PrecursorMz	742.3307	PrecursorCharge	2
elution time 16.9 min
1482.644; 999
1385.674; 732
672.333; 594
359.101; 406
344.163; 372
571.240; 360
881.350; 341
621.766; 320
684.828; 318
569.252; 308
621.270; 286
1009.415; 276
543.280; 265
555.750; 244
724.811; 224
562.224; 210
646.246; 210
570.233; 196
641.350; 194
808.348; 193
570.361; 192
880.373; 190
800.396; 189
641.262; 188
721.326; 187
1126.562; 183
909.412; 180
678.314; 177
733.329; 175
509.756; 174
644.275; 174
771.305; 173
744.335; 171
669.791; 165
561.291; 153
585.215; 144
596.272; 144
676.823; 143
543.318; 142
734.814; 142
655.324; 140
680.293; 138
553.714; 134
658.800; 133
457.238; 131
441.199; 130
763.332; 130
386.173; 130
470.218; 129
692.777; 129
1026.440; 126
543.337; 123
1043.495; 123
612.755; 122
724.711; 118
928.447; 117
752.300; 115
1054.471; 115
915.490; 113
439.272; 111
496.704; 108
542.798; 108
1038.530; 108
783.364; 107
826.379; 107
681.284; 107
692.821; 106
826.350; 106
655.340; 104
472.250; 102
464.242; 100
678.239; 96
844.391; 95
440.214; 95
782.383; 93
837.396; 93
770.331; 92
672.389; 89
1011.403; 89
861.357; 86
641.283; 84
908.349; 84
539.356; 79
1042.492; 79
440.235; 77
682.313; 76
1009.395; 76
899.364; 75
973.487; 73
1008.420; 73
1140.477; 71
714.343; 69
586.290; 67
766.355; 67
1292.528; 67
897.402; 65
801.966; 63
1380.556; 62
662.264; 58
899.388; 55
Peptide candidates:
1. ELTNQQEAS[Phospho]VER | 99%
Modified residues: phosphorylation on S9
Formula: C56H95N18O27P
Share of listed intensity explained: 30%
Protein: Dynactin subunit 1 (DCTN1, Q14203)
Position in protein: 533-544
Precursor neutral mass: 1482.647 Da
Order taken from the database: E1-L2, S9-R12
Ion assignments:
570.233 y4
641.262 y5
1026.440 y8
1140.477 y9
621.270 y10++
586.290 b5
714.343 b6
472.250 y4-H3PO4
543.280 y5-H3PO4
672.333 y6-H3PO4
752.300 y6-H2O
800.396 y7-H3PO4
880.373 y7-H2O
881.350 y7-NH3
928.447 y8-H3PO4
1008.420 y8-H2O
1009.395 y8-NH3
1042.492 y9-H3PO4
562.224 y9-NH3++
612.755 y10-NH3++
440.214 b4-H2O
441.199 b4-NH3
569.252 b5-NH3
826.350 b7-NH3
897.402 b8-NH3
1292.528 b11-NH3
733.329 precursor-H2O++
386.173 internal QQE
621.766 y10++ isotope

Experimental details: The sample was prepared from Homo sapiens. Recorded for this sample: strain: HEK293T; material: cell lysate; extract: TiO2 phosphopeptide enrichment. Protein cleavage by trypsin.